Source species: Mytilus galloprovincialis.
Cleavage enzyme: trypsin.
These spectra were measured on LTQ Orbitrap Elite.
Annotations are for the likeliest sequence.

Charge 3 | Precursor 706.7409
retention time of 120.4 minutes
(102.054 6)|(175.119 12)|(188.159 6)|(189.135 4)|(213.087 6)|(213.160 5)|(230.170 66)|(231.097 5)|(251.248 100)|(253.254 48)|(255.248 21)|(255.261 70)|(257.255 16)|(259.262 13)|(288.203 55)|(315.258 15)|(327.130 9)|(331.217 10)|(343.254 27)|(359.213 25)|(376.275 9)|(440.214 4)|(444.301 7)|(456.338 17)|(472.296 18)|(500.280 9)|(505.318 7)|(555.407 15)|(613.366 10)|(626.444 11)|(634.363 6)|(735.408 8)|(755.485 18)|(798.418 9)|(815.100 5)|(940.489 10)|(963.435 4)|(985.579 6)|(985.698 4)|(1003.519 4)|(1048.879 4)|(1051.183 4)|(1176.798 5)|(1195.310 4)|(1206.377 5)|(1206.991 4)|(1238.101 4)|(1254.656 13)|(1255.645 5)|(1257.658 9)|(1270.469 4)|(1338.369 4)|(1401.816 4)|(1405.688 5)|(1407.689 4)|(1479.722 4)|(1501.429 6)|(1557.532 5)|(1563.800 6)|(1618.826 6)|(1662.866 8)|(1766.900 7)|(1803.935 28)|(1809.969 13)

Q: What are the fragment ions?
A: 376.275 [y1+], 505.318 [y2+], 634.363 [y3+], 735.408 [y4+], 1563.800 [y11+], 1662.866 [y12+], 343.254 [b1+], 456.338 [b2+], 555.407 [b3+], 626.444 [b4+], 755.485 [b5+], 985.579 [b7+], 1003.519 [y6-NH3+], 315.258 [a1+], 102.054 [imm(E)], 230.170 [tag ion]

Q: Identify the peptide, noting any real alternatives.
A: [TMT6plex]-LIVAETELERTEEK[TMT6plex]
Est. probability: 99%

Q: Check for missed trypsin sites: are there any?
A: After R10; 1 in total.

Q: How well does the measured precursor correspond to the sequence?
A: The expected m/z is 706.7401, making the error +1.1 ppm.

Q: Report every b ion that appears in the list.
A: b1, b2, b3, b4, b5 and b7.